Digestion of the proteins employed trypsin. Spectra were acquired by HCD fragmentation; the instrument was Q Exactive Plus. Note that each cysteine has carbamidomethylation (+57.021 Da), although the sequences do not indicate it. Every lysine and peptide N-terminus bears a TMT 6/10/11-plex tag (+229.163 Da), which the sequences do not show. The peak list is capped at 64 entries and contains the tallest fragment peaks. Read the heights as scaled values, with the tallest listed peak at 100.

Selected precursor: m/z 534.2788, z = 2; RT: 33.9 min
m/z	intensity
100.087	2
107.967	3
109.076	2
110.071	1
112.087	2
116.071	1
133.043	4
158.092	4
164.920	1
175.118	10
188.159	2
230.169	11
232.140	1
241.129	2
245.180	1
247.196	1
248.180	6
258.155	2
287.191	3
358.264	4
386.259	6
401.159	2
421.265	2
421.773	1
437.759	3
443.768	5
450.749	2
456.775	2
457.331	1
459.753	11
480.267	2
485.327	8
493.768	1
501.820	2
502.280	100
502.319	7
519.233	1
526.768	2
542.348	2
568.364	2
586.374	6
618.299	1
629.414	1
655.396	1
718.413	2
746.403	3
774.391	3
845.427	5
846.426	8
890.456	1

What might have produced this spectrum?
GVVTCM[+15.9949]R - almost certain, 98%

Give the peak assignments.
precursor-CH4SO^2+	502.280
intact tag	230.169
y1	175.118
b3	485.327
b2	386.259
b4	586.374
a2	358.264
y1-NH3	158.092
C(cam) immonium	133.043
b5	746.403
b1	287.191
R-NH3 immonium	112.087
b4-H2O	568.364
a5	718.413
y2-CH4SO	258.155
y5-CH4SO	618.299
a3	457.331
y4-CH4SO	519.233

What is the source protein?
Exosome complex exonuclease RRP42 (Exosc7, Q9D0M0), residues 234 to 240.

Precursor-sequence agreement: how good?
The calculated m/z equals 534.2806; accordingly, the error equals -3.3 ppm.